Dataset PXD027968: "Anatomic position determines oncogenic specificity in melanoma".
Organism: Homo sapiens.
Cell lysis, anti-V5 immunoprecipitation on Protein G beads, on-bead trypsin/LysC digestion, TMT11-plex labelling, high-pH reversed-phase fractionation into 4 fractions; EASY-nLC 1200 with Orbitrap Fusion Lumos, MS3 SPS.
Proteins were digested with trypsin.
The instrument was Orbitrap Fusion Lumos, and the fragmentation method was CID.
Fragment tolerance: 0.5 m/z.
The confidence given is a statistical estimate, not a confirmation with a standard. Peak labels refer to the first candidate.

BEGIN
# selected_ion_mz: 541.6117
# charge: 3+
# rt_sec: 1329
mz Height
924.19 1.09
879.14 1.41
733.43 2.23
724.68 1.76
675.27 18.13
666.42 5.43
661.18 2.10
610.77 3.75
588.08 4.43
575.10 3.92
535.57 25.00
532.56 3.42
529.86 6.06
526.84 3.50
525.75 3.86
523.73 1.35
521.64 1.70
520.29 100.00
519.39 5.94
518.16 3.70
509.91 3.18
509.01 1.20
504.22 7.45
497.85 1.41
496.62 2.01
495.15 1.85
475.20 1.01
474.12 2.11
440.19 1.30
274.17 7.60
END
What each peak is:
- y(2) +VR, 274.17
- y(4) +AE, 474.12
- y(5) +N, 588.08
- y(8) +N[Ammonia-loss]GH, 879.14
- y(9)(2+) +I, 496.62
- b(7)(2+), 518.16
- b(8)(2+) +N, 575.10
- b(9)(2+) +A, 610.77
- b(10)(2+) +E, 675.27
- p-H2O(3+), 535.57
Likeliest peptide: [TMT6plex]-YHTIN[Ammonia-loss]GHNAEVR
Reliability: toss-up, 60%
Alternatives: [TMT6plex]-YHTINGHN[Ammonia-loss]AEVR [long shot, 15%]; other [long shot, 25%]
Same sequence; the site is what is uncertain.